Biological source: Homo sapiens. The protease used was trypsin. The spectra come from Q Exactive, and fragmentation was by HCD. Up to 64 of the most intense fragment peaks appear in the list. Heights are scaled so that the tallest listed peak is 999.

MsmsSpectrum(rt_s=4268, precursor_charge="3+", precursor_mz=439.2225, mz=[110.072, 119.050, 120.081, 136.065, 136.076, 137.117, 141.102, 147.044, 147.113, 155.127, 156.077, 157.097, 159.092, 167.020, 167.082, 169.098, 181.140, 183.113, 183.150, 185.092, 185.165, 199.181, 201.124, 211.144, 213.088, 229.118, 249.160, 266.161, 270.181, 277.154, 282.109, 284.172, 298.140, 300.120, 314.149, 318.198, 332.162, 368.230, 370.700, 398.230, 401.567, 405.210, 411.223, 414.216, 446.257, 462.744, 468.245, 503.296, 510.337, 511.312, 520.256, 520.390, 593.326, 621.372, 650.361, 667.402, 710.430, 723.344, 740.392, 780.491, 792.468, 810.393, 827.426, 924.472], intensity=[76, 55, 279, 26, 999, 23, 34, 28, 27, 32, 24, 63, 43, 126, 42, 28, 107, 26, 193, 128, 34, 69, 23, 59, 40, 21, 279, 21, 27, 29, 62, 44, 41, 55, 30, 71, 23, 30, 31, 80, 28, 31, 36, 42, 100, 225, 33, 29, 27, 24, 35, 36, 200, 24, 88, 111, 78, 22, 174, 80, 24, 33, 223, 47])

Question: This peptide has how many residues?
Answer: 10 residues in total.

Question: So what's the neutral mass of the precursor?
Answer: First m/z − 1.00728, then × 3: 1314.646 Da.

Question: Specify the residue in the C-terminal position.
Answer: R, that is, arginine.

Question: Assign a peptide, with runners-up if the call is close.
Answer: YLDPSFFQHR(+6.02)
Match confidence: secure

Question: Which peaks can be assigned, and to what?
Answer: 110.07: imm H, 120.08: imm F, 136.08: imm Y, 157.10: int PS-CO, 167.08: int PS-H2O, 181.14: y(1), 185.09: int PS, 201.12: int LD-CO, 213.09: int DP, 229.12: int LD, 249.16: a(2), 277.15: b(2), 282.11: int DPS-H2O, 300.12: int DPS, 314.15: int PSF-H2O, 318.20: y(2), 332.16: int PSF, 370.70: y(5)^2, 405.21: y(6)-H2O^2, 414.22: y(6)^2, 446.26: y(3), 462.74: y(7)^2, 520.26: y(8)^2, 593.33: y(4), 740.39: y(5), 810.39: y(6)-NH3, 827.43: y(6), 924.47: y(7)

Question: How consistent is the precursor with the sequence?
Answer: Referenced to the computed m/z of 439.2224, the error is +0.3 ppm.